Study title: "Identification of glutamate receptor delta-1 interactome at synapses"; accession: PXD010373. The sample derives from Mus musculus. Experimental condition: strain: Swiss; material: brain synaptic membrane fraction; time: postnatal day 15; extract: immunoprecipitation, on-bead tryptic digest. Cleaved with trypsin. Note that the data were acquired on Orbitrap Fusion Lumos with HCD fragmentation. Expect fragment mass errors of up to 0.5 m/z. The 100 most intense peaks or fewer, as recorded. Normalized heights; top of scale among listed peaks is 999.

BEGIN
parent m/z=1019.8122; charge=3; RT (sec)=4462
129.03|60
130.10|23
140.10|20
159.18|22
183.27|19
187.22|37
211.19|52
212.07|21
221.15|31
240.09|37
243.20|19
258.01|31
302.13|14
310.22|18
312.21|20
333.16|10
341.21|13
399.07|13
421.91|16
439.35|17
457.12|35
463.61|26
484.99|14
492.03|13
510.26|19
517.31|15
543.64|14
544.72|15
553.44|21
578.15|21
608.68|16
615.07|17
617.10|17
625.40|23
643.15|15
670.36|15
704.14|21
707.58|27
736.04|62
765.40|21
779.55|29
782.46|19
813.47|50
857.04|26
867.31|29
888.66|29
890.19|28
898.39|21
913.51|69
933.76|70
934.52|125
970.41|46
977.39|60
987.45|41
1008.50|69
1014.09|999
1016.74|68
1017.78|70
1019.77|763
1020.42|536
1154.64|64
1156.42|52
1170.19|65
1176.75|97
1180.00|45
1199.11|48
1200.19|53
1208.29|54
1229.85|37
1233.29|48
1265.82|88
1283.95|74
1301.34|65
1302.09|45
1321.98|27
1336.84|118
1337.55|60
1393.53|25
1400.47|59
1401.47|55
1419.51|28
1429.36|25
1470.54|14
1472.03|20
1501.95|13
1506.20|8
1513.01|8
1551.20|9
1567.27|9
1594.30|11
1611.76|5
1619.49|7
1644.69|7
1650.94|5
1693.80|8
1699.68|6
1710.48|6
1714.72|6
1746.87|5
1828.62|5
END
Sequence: EQKAADELEAFLGGGAPGSRHPGGGDYEEL
Estimated probability: 90%
Elemental formula: C131H197N37O48 | Error: +1.2 ppm | Explained intensity: 33% | Backbone bonds with an ion: 9 of 29 | Protein: Rab-like protein 6 (Rabl6, Q5U3K5) | Species: Mus musculus | Neutral mass: 3056.415 Da | Order not fixed by the main ion series: E1-Q2, E7-F11, G13-A16, P17-D26, Y27-L30
Interpreted peaks: 553.44 -> y4, 736.04 -> y14++, 857.04 -> y18++, 913.51 -> y19++, 1208.29 -> y24++, 1265.82 -> y25++, 1301.34 -> y26++, 1336.84 -> y27++, 934.52 -> y28+++, 258.01 -> b2, 457.12 -> b4, 1199.11 -> y24-H2O++, 240.09 -> b2-H2O, 625.40 -> b6-H2O, 1014.09 -> precursor-H2O+++